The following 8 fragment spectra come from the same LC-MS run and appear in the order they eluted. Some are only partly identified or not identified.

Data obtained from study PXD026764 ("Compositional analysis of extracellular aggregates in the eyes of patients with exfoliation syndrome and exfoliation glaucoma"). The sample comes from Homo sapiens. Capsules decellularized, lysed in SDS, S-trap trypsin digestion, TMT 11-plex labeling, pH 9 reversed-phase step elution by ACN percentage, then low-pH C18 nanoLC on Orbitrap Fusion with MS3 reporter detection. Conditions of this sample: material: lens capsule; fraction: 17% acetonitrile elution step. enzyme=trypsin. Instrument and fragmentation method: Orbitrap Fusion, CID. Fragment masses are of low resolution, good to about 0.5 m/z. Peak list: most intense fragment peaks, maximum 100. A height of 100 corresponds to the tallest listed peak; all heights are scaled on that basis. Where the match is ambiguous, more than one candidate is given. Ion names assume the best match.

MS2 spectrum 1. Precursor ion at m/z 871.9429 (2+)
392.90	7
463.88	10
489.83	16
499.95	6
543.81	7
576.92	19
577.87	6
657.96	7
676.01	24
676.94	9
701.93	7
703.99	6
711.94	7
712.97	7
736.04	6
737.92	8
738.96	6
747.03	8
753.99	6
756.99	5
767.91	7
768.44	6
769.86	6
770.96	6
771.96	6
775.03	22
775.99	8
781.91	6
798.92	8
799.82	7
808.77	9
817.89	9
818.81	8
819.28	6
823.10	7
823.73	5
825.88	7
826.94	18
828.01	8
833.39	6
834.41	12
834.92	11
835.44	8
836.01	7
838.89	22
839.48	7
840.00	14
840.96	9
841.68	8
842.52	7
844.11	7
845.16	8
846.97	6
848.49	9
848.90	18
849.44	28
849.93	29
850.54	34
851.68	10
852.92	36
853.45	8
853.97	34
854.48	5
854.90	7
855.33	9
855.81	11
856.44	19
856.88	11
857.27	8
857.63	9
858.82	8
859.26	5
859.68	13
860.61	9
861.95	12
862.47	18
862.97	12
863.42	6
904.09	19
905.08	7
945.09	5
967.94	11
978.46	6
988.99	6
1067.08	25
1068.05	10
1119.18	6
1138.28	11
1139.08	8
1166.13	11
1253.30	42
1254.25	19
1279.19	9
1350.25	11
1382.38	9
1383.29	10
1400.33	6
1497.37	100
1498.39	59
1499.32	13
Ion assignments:
y4	489.83
y7 +YAN[Deamidated]	838.89
y8 +E	967.94
y9 +V	1067.08
y10 +V	1166.13
y11 +L	1279.19
y12 +A	1350.25
b1 +[TMT6plex]-Y	392.90
b2 +A	463.88
b3 +L	576.92
b5 +VV	775.03
b6 +E	904.09
b8 +YA	1138.28
b9 +N[Deamidated]	1253.30
b10 +E	1382.38
b11 +D	1497.37
b5-H2O	756.99
a5	747.03
b4 or y6	676.01
precursor-H2O^2+	862.47
b3 13C	577.87
b5 13C	775.99
b6 13C	905.08
y9 13C	1068.05
b8 13C	1139.08
b9 13C	1254.25
b11 13C	1498.39
Interpretation: [TMT6plex]-YALVVEYAN[Deamidated]EDAR (confidence 98%)
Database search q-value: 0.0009
From protein: Laminin subunit alpha-5 (LAMA5, O15230)

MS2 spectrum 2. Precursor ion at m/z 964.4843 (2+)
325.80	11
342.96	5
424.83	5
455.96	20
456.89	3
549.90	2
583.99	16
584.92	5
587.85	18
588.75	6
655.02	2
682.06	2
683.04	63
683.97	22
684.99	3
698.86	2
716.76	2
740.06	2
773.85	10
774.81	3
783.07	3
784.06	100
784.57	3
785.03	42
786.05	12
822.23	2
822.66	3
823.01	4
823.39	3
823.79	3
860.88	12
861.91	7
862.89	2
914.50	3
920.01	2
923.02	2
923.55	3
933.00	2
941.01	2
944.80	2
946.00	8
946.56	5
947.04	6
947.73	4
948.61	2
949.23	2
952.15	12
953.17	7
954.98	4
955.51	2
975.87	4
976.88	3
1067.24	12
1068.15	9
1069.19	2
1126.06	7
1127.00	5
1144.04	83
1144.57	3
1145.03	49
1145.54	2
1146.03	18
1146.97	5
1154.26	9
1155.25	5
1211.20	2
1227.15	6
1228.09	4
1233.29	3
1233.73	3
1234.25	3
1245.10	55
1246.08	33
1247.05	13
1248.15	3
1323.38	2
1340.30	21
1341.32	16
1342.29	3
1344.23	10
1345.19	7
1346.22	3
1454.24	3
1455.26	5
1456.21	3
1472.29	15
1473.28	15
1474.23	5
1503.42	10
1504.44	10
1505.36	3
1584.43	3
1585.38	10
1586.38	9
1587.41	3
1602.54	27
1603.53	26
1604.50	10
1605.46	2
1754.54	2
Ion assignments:
y2 +C[Trioxidation]R	325.80
y3 +V	424.83
y4 +Y	587.85
y6 +GE	773.85
y7 +S	860.88
y10 +PAD	1144.04
y11 +T	1245.10
y12 +V	1344.23
y13 +Q	1472.29
y14 +L	1585.38
b1 +[TMT6plex]-L	342.96
b2 +L	455.96
b3 +Q	583.99
b4 +V	683.04
b5 +T	784.06
b7 +PA	952.15
b8 +D	1067.24
b9 +S	1154.26
b10 +G	1211.20
b11 +E	1340.30
b12 +Y	1503.42
b13 +V	1602.54
y5-H2O	698.86
y10-H2O	1126.06
y11-H2O	1227.15
y13-H2O	1454.24
y13-NH3	1455.26
b11-NH3	1323.38
b13-H2O	1584.43
b2 13C	456.89
b3 13C	584.92
y4 13C	588.75
b4 13C	683.97
y6 13C	774.81
y7 13C	861.91
b7 13C	953.17
b8 13C	1068.15
b9 13C	1155.25
y11 13C	1246.08
b11 13C	1341.32
y12 13C	1345.19
y13-NH3 13C	1456.21
y13 13C	1473.28
b12 13C	1504.44
y14 13C	1586.38
b13 13C	1603.53
Interpretation: [TMT6plex]-LLQVTPADSGEYVC[Trioxidation]R (confidence 90%)
From protein: Basement membrane-specific heparan sulfate proteoglycan core protein (HSPG2, P98160)

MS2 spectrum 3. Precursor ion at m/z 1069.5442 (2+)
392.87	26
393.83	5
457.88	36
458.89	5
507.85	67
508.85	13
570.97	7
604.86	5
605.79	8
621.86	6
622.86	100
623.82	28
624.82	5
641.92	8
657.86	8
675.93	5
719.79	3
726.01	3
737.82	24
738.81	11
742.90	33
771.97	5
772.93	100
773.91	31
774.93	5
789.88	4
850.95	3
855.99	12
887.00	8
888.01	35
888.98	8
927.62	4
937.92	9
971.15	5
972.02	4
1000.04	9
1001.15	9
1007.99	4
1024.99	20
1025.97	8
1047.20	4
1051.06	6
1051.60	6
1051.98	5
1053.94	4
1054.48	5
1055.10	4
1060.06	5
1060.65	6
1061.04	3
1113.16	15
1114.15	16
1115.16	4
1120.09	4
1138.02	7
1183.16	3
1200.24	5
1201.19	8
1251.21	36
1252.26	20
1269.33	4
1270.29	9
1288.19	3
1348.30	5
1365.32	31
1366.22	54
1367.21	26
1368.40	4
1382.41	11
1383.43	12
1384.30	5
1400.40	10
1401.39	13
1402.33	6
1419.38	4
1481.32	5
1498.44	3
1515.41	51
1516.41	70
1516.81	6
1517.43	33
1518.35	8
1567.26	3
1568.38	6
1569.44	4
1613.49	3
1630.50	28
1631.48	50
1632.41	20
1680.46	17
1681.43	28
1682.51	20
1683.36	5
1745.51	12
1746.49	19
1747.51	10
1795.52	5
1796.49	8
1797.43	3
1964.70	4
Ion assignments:
y3 +AFR	392.87
y4 +D	507.85
y5 +N[Deamidated]	622.86
y6 +D	737.82
y7 +I	850.95
y9 +SS	1024.99
y11 +LI	1251.21
y12 +N	1365.32
y14 +SN[Deamidated]	1567.26
y15 +L	1680.46
y16 +D	1795.52
b2 +[TMT6plex]-ID	457.88
b3 +L	570.97
b5 +SN[Deamidated]	772.93
b6 +N	887.00
b8 +LI	1113.16
b9 +S	1200.24
b11 +SI	1400.40
b12 +D	1515.41
b13 +N[Deamidated]	1630.50
b14 +D	1745.51
y5-H2O	604.86
y5-NH3	605.79
y9-NH3	1007.99
y10-H2O	1120.09
y12-NH3	1348.30
b10-H2O	1269.33
b10-NH3	1270.29
b11-H2O	1382.41
b11-NH3	1383.43
b12-NH3	1498.44
b13-NH3	1613.49
y3 13C	393.83
b2 13C	458.89
y4 13C	508.85
y5 13C	623.82
y6 13C	738.81
b5 13C	773.91
y9 13C	1025.97
y11 13C	1252.26
b11-NH3 13C	1384.30
Interpretation: [TMT6plex]-IDLSN[Deamidated]NLISSIDN[Deamidated]DAFR (confidence 45%) / [TMT6plex]-IDLSN[Deamidated]N[Deamidated]LISSIDNDAFR (confidence 25%) / [TMT6plex]-IDLSNN[Deamidated]LISSIDN[Deamidated]DAFR (confidence 25%)
These differ only in where the modification sits.
From protein: Opticin (OPTC, Q9UBM4)

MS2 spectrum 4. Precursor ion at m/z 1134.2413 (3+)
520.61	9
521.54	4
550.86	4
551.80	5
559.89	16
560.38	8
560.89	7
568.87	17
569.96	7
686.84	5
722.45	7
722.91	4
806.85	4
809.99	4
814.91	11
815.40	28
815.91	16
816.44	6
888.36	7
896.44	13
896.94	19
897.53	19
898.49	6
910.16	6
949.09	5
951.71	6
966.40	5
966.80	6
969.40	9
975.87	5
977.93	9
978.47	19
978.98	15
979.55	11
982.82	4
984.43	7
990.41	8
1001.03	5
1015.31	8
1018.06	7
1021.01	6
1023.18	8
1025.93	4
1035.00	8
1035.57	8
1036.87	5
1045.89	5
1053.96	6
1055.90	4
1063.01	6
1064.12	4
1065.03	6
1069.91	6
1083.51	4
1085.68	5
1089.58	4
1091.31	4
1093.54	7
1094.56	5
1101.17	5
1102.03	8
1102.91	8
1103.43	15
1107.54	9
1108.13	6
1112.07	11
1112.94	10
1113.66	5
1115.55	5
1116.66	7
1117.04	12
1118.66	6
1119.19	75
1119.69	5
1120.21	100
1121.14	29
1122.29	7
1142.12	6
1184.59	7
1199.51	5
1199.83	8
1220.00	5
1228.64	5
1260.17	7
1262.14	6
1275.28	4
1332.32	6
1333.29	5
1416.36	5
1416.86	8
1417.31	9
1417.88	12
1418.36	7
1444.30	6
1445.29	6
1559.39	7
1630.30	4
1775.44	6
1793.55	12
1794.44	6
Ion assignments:
y10	1119.19
y10^2+	560.38
b13^2+	815.40
b14^2+ +Y	896.94
b15^2+ +Y	978.47
b16^2+ +L	1035.00
b15-H2O^2+	969.40
Interpretation: [TMT6plex]-SVEQDNDLELADAYYLGGVPPDQLPPSLR (confidence 90%)
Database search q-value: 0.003
From protein: Laminin subunit alpha-5 (LAMA5, O15230)

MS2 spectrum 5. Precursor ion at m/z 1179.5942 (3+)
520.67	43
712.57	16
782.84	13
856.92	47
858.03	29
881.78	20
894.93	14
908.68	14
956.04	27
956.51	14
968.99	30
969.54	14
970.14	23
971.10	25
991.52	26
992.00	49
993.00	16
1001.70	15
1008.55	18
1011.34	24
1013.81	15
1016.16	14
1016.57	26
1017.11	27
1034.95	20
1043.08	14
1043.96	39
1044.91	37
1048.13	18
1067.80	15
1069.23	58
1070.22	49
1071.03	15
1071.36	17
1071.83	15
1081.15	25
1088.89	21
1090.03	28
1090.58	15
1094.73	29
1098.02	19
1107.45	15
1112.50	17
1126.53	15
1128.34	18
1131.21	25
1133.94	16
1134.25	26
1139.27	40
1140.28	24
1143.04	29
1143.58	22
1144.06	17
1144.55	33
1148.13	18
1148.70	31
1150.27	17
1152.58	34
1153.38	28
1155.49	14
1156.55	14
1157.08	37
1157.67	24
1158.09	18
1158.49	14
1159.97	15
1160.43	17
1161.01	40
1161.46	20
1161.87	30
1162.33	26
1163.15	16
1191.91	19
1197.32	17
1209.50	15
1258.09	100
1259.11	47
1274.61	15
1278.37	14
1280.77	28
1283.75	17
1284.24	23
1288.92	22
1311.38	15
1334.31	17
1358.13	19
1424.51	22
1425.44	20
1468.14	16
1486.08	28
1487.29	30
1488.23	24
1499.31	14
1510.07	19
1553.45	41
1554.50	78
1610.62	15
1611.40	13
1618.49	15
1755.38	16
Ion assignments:
y8	1043.96
y9 +V	1143.04
y10 +D	1258.09
y17^2+	992.00
b8	1069.23
b9 +Q	1197.32
b10 +N	1311.38
b11 +L	1424.51
b12 +E	1553.45
b13 +G	1610.62
b16^2+ +PQT	968.99
b18^2+ +LE	1090.03
b19^2+ +V	1139.27
b8 13C	1070.22
y10 13C	1259.11
b11 13C	1425.44
Interpretation: [TMT6plex]-QTGDLILVQNLEGPQTLEVDVDM[Oxidation]SEYLDR isolated at M+1 (confidence 45%) / other (confidence 55%)

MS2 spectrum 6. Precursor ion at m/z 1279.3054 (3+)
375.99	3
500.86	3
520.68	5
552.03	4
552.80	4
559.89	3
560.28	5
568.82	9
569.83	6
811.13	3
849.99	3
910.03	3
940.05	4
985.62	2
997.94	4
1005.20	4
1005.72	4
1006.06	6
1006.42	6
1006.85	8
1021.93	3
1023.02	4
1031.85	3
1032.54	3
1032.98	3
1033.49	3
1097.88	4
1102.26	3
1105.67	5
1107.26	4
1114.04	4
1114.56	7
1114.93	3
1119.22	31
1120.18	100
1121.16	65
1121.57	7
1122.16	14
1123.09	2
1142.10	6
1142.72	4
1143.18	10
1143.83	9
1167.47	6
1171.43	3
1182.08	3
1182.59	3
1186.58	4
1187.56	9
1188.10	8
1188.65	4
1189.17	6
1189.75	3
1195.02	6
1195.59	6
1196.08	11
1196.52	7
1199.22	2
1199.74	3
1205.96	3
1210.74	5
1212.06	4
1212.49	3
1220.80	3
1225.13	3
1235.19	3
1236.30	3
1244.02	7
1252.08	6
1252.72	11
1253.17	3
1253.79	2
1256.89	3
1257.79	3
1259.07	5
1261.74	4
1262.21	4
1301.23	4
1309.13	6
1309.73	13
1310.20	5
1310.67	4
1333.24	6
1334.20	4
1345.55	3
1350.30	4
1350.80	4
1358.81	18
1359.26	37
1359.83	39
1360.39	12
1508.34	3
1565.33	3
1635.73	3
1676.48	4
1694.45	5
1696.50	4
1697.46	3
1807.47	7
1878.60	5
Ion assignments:
y10	1119.22
b19^2+	1196.08
b20^2+ +L	1252.72
b22^2+ +GG	1309.73
b23^2+ +V	1359.26
y12-H2O	1257.79
Interpretation: [TMT6plex]-ATVYSVEQDN[Deamidated]DLELADAYYLGGVPPDQLPPSLR (confidence 50%) / [TMT6plex]-ATVYSVEQ[Deamidated]DNDLELADAYYLGGVPPDQLPPSLR (confidence 15%) / other (confidence 35%)
These differ only in where the modification sits.

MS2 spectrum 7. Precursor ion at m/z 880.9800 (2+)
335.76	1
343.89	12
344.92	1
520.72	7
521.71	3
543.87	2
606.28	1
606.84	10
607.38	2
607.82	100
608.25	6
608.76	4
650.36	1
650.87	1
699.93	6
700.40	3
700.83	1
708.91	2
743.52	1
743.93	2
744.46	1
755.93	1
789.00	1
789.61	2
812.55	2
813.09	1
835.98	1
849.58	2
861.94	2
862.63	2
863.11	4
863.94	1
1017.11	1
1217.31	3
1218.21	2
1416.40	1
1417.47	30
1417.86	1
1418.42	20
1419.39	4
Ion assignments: no ion series assigned
Interpretation: unidentified

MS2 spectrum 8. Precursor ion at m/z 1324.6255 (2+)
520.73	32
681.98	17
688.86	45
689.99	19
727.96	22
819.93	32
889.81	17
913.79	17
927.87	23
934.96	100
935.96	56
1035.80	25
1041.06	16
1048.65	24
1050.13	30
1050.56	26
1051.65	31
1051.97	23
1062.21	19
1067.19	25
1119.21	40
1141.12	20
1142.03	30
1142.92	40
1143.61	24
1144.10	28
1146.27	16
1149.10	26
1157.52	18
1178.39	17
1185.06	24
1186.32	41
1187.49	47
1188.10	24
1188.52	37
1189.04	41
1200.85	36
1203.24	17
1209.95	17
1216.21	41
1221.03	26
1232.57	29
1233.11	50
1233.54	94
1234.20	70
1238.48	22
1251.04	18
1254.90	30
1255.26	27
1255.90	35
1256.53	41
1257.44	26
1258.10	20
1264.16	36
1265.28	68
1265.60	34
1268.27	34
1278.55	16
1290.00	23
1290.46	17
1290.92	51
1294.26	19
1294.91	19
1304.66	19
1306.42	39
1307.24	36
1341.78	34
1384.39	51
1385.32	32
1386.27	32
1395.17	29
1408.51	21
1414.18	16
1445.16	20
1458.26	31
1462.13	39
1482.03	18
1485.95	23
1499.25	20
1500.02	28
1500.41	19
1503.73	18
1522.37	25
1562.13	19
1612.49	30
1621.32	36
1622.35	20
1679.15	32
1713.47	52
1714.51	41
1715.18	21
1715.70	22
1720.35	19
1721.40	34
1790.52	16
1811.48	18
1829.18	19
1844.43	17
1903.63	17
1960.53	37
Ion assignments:
y5	727.96
y10	1255.26
y11 +E	1384.39
y12 +N[Deamidated]	1499.25
y13 +L	1612.49
y14 +T	1713.47
b4	688.86
b5 +M	819.93
b6 +D	934.96
b8 +TL	1149.10
b9 +N[Deamidated]	1264.16
b11 +EE	1522.37
b12 +V	1621.32
b13 +V	1720.35
y15-NH3	1811.48
b14-NH3	1790.52
b15-NH3	1903.63
b4 13C	689.99
b6 13C	935.96
y11 13C	1385.32
b12 13C	1622.35
y14 13C	1714.51
Interpretation: [TMT6plex]-GC[Carbamidomethyl]IEMDTLN[Deamidated]EEVVSLYNFER (confidence 98%)
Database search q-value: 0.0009
From protein: Laminin subunit alpha-5 (LAMA5, O15230)